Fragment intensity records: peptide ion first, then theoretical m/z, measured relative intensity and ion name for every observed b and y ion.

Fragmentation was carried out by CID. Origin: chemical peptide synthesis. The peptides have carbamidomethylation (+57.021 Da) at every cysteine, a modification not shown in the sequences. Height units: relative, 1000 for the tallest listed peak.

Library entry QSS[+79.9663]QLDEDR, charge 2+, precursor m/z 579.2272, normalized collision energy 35
- '175.119' '90' "y1"
- '290.146' '200' "y2"
- '324.153' '90' "y5^2+"
- '383.096' '80' "b3"
- '388.183' '20' "y6^2+"
- '419.188' '340' "y3"
- '471.682' '170' "y7^2+"
- '511.155' '70' "b4"
- '515.198' '300' "y8^2+"
- '534.215' '1000' "y4"
- '624.239' '60' "b5"
- '647.299' '380' "y5"
- '739.266' '60' "b6"
- '775.358' '90' "y6"
- '868.308' '30' "b7"
- '942.356' '90' "y7"
- '983.335' '50' "b8"
- '1029.388' '40' "y8"

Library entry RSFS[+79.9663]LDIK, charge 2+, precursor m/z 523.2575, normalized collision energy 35
- '147.113' '10' "y1"
- '244.140' '30' "b2"
- '244.658' '90' "y4^2+"
- '260.197' '1000' "y2"
- '279.607' '90' "b4^2+"
- '375.224' '50' "y3"
- '445.207' '20' "y7^2+"
- '488.308' '60' "y4"
- '558.207' '20' "b4"
- '671.291' '30' "b5"
- '786.318' '850' "b6"
- '802.375' '40' "y6"
- '889.407' '10' "y7"
- '899.402' '100' "b7"

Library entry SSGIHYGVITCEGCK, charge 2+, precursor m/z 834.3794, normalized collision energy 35
- '364.165' '80' "y3"
- '457.740' '30' "b9^2+"
- '482.236' '170' "b5"
- '483.723' '20' "y8^2+"
- '493.208' '50' "y4"
- '588.279' '20' "b11^2+"
- '593.765' '20' "y10^2+"
- '645.299' '320' "b6"
- '652.801' '20' "b12^2+"
- '653.238' '180' "y5"
- '662.295' '550' "y11^2+"
- '681.311' '20' "b13^2+"
- '702.321' '70' "b7"
- '718.837' '40' "y12^2+"
- '747.347' '160' "y13^2+"
- '754.286' '380' "y6"
- '761.327' '20' "b14^2+"
- '790.863' '50' "y14^2+"
- '801.389' '300' "b8"
- '867.370' '400' "y7"
- '914.473' '240' "b9"
- '966.438' '110' "y8"
- '1015.521' '70' "b10"
- '1023.460' '1000' "y9"
- '1175.551' '30' "b11"
- '1186.523' '820' "y10"
- '1304.594' '150' "b12"
- '1323.582' '270' "y11"
- '1361.615' '40' "b13"
- '1521.646' '50' "b14"

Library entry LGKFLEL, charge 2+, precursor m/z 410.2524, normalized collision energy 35
- '132.102' '260' "y1"
- '171.113' '50' "b2"
- '261.145' '70' "y2"
- '280.184' '10' "b5^2+"
- '299.208' '70' "b3"
- '325.200' '240' "y5^2+"
- '344.705' '310' "b6^2+"
- '353.710' '30' "y6^2+"
- '374.229' '30' "y3"
- '446.276' '40' "b4"
- '521.297' '30' "y4"
- '559.360' '310' "b5"
- '649.392' '160' "y5"
- '688.403' '1000' "b6"
- '706.413' '400' "y6"

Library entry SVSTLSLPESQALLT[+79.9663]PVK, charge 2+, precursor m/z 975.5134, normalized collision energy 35
- '343.234' '20' "y3"
- '488.271' '30' "b5"
- '524.248' '60' "y4"
- '575.304' '20' "b6"
- '583.297' '30' "y10^2+"
- '631.823' '20' "y11^2+"
- '637.332' '20' "y5"
- '688.388' '50' "b7"
- '731.881' '20' "y13^2+"
- '750.416' '40' "y6"
- '785.440' '20' "b8"
- '788.423' '40' "y14^2+"
- '821.453' '40' "y7"
- '838.947' '20' "y15^2+"
- '882.463' '80' "y16^2+"
- '931.997' '40' "y17^2+"
- '949.512' '20' "y8"
- '1036.544' '30' "y9"
- '1129.573' '20' "b11"
- '1165.586' '30' "y10"
- '1200.611' '10' "b12"
- '1262.639' '1000' "y11"
- '1313.695' '10' "b13"
- '1375.723' '100' "y12"
- '1426.779' '20' "b14"
- '1462.755' '140' "y13"
- '1575.839' '10' "y14"
- '1803.914' '10' "b17"

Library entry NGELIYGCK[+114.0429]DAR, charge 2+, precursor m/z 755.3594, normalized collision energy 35
- '246.156' '80' "y2"
- '301.114' '120' "b3"
- '361.183' '30' "y3"
- '414.198' '170' "b4"
- '492.222' '60' "y7^2+"
- '527.282' '90' "b5"
- '548.764' '20' "y8^2+"
- '603.321' '50' "y4"
- '605.306' '70' "y9^2+"
- '669.827' '40' "y10^2+"
- '690.346' '70' "b6"
- '698.338' '140' "y11^2+"
- '763.352' '70' "y5"
- '820.373' '580' "y6"
- '983.436' '1000' "y7"
- '1096.520' '270' "y8"
- '1149.536' '20' "b9"
- '1209.604' '100' "y9"
- '1264.563' '110' "b10"
- '1335.600' '20' "b11"

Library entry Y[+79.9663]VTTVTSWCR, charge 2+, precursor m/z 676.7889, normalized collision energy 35
- '335.150' '70' "y2"
- '343.105' '70' "b2"
- '444.153' '90' "b3"
- '505.740' '20' "y8^2+"
- '521.229' '80' "y3"
- '545.201' '50' "b4"
- '555.274' '30' "y9^2+"
- '608.261' '250' "y4"
- '644.269' '240' "b5"
- '709.309' '1000' "y5"
- '745.317' '50' "b6"
- '808.377' '160' "y6"
- '832.349' '20' "b7"
- '909.425' '130' "y7"
- '1010.472' '220' "y8"
- '1018.428' '30' "b8"
- '1178.459' '30' "b9"

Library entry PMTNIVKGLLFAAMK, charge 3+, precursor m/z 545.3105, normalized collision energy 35
- '175.099' '30' "y3^2+"
- '229.101' '60' "b2"
- '278.153' '30' "y2"
- '284.152' '20' "y5^2+"
- '330.148' '40' "b3"
- '340.694' '20' "y6^2+"
- '349.190' '30' "y3"
- '397.236' '20' "y7^2+"
- '420.228' '50' "y4"
- '421.234' '30' "b8^2+"
- '425.746' '30' "y8^2+"
- '444.191' '60' "b4"
- '477.776' '30' "b9^2+"
- '489.794' '150' "y9^2+"
- '534.318' '20' "b10^2+"
- '539.328' '120' "y10^2+"
- '557.275' '140' "b5"
- '567.296' '160' "y5"
- '595.870' '60' "y11^2+"
- '643.370' '130' "b12^2+"
- '652.892' '60' "y12^2+"
- '656.344' '160' "b6"
- '678.889' '40' "b13^2+"
- '680.380' '180' "y6"
- '703.415' '1000' "y13^2+"
- '744.409' '40' "b14^2+"
- '768.936' '490' "y14^2+"
- '784.439' '30' "b7"
- '793.464' '40' "y7"
- '841.460' '10' "b8"
- '850.486' '320' "y8"
- '954.544' '10' "b9"
- '978.581' '90' "y9"
- '1077.649' '10' "y10"

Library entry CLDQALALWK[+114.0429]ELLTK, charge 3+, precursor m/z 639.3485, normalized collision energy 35
- '248.160' '200' "y2"
- '274.122' '160' "b2"
- '361.245' '240' "y3"
- '389.149' '170' "b3"
- '423.258' '120' "y6^2+"
- '474.329' '230' "y4"
- '516.298' '490' "y7^2+"
- '517.208' '110' "b4"
- '572.840' '260' "y8^2+"
- '588.245' '160' "b5"
- '603.371' '320' "y5"
- '608.358' '230' "y9^2+"
- '657.337' '50' "b10^2+"
- '664.900' '200' "y10^2+"
- '700.419' '280' "y11^2+"
- '701.329' '160' "b6"
- '721.858' '50' "b11^2+"
- '764.448' '180' "y12^2+"
- '772.366' '350' "b7"
- '778.401' '70' "b12^2+"
- '821.962' '1000' "y13^2+"
- '834.943' '90' "b13^2+"
- '845.509' '380' "y6"
- '878.504' '110' "y14^2+"
- '885.450' '360' "b8"
- '1031.588' '290' "y7"
- '1071.529' '60' "b9"
- '1144.672' '50' "y8"
- '1215.710' '60' "y9"